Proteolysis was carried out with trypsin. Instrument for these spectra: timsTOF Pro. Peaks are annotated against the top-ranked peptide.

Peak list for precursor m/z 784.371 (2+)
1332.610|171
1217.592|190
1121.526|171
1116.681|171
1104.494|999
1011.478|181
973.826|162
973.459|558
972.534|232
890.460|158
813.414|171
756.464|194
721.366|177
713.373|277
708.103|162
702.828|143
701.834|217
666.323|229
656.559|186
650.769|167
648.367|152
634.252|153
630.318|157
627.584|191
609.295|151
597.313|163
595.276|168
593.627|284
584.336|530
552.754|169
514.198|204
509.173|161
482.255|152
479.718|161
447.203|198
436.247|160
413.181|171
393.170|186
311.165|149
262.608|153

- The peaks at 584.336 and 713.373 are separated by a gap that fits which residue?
  The peaks are 129.037 apart, matching glutamate (E) with residue mass 129.043.

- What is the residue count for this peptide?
  The peptide is 13 residues long.

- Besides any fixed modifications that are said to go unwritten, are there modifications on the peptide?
  No modifications to list.

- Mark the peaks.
  b5+ = 584.336, b6+ +E = 713.373, b8+ +ME = 973.459, b9+ +M = 1104.494, b9++ = 552.754, b10+ +L = 1217.592, b10++ = 609.295, b11++ +N = 666.323, b12++ +A = 701.834

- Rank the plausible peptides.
  * KDVLQEMEMLNAF 99%

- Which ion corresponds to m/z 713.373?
  The peak at m/z 713.373 belongs to b6+, i.e. the first 6 residues (KDVLQE), charge 1+.

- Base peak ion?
  m/z 1104.494 is due to b9+, that is, the first 9 residues (KDVLQEMEM), charge 1+.